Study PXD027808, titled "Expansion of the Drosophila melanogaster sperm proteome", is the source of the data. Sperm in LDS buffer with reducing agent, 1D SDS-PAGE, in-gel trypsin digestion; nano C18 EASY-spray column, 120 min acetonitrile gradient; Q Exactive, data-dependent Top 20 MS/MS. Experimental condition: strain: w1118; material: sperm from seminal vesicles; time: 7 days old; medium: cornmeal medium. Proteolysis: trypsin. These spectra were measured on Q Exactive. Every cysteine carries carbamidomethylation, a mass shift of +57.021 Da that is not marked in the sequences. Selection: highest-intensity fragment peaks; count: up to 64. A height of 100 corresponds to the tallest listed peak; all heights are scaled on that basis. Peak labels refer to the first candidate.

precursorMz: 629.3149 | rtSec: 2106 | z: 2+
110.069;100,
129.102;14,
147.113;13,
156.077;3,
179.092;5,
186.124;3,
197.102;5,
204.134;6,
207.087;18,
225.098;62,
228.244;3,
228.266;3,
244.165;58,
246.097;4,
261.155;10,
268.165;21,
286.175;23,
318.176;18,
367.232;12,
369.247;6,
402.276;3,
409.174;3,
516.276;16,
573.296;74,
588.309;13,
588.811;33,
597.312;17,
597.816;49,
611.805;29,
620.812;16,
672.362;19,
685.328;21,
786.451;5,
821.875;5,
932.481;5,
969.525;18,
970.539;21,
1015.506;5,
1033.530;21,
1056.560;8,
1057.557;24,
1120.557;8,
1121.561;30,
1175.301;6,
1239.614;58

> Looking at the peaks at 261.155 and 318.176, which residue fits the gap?
They sit 57.021 apart, and that matches glycine (G) (residue mass 57.021).

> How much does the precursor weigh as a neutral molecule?
M = (m/z − 1.00728) × 2 = 1256.615 Da.

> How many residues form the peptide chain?
Residues: 13.

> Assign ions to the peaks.
147.113	y1
204.134	y2
261.155	y3
318.176	y4
516.276	y6
573.296	y7
672.362	y8
932.481	y10
1033.530	y11
1120.557	y12
225.098	b2
685.328	b6
129.102	y1-H2O
186.124	y2-H2O
1056.560	y12-CH4SO
207.087	b2-H2O
197.102	a2
597.312	parent-CH4SO(2+)
367.232	int(LVGP)
110.069	H immonium

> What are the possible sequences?
1. HSTM(ox)LVGPTGGGK: firm

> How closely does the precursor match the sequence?
The m/z calculates to 629.3164, so the error is -2.4 ppm.

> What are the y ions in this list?
y1, y2, y3, y4, y6, y7, y8, y10, y11 and y12.